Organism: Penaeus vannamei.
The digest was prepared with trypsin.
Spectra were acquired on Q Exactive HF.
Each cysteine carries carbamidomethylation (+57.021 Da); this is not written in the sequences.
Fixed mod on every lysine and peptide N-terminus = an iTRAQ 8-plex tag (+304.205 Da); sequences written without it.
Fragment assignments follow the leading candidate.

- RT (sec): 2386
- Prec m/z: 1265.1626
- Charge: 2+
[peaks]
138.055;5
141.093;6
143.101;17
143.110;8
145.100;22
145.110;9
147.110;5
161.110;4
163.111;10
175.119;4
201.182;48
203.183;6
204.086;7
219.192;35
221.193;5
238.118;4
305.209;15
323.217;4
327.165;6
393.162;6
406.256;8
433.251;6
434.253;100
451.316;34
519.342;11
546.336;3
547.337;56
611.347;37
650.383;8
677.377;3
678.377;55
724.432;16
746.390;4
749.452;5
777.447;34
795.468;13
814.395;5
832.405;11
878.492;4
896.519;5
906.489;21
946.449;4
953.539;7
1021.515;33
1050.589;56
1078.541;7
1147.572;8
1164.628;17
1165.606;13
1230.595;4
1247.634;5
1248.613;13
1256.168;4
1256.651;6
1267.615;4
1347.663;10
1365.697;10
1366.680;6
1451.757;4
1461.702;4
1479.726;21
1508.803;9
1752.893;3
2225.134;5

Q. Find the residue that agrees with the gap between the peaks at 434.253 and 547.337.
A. The difference is 113.084, which corresponds to leucine or isoleucine (L/I), residue mass 113.084.

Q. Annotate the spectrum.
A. y1 +K 451.316, y2 +C 611.347, y3 +I 724.432, y4 +A 795.468, y5 +T 896.519, y6 +G 953.539, y7 +P 1050.589, y8 +N 1164.628, y12 1508.803, b1 +E 434.253, b2 +I 547.337, b3 +M 678.377, b4 +V 777.447, b5 +E 906.489, b6 +D 1021.515, b7 +G 1078.541, b10 +STV 1365.697, b11 +N 1479.726, y12-17(2+) 746.390, b9-18 1248.613, b10-18 1347.663, b11-18 1461.702, a1 406.256, a2 519.342, a3 650.383, a4 749.452, a5 878.492, prec-17(2+) 1256.651, internal-PGTA 327.165

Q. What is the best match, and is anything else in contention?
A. {"EIMVEDGSTVNPGTAICK": "secure, 99%"}

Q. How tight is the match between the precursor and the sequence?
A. Calculated m/z 1265.1611 implies an error of +1.2 ppm.

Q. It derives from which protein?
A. Dihydrolipoyllysine-residue succinyltransferase component of 2-oxoglutarate dehydrogenase complex, mitochondrial (C7M84_002578, A0A3R7MC33), residues 125 to 142.